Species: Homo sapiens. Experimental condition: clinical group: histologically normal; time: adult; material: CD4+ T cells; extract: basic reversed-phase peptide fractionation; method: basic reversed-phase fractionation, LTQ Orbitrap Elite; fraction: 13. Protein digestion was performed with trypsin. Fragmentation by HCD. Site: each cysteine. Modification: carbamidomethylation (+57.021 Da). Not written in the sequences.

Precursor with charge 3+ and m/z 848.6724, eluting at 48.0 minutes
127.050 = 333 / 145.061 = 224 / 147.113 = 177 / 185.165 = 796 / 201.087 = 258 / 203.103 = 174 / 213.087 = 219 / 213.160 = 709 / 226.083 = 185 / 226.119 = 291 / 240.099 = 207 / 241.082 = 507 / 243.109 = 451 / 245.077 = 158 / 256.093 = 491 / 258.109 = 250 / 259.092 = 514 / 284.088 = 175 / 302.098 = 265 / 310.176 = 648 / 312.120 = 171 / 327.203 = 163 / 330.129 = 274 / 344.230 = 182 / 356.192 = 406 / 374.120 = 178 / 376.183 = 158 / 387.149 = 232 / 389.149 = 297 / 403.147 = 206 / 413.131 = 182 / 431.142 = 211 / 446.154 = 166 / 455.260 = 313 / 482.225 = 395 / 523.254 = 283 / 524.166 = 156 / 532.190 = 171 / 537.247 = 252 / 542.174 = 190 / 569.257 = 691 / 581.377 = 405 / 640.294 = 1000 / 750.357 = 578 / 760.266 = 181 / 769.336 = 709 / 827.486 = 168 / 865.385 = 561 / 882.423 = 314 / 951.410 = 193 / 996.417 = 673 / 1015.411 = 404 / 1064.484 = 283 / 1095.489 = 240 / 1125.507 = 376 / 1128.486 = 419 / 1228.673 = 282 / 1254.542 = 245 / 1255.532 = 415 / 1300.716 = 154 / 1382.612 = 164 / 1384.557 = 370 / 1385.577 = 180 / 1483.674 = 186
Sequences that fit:
#1 (carb)-TEGDEEAEEEQEENLEASGDYK: 99%
Precursor mass error: +0.4 ppm
Matched intensity: 34%
Source protein: X-ray repair cross-complementing protein 6 (XRCC6, P12956)
Taxon: Homo sapiens
Peaks accounted for: 147.113 -> y_1, 310.176 -> y_2, 482.225 -> y_4, 569.257 -> y_5, 640.294 -> y_6, 769.336 -> y_7, 882.423 -> y_8, 1125.507 -> y_10, 1254.542 -> y_11, 1382.612 -> y_12, 145.061 -> b_1, 446.154 -> b_4, 256.093 -> b_2-H2O, 284.088 -> EGD-H2O internal, 302.098 -> EGD internal, 312.120 -> EEA-H2O internal, 330.129 -> EEA internal, 374.120 -> DEE internal, 387.149 -> EEQ internal, 431.142 -> EGDE internal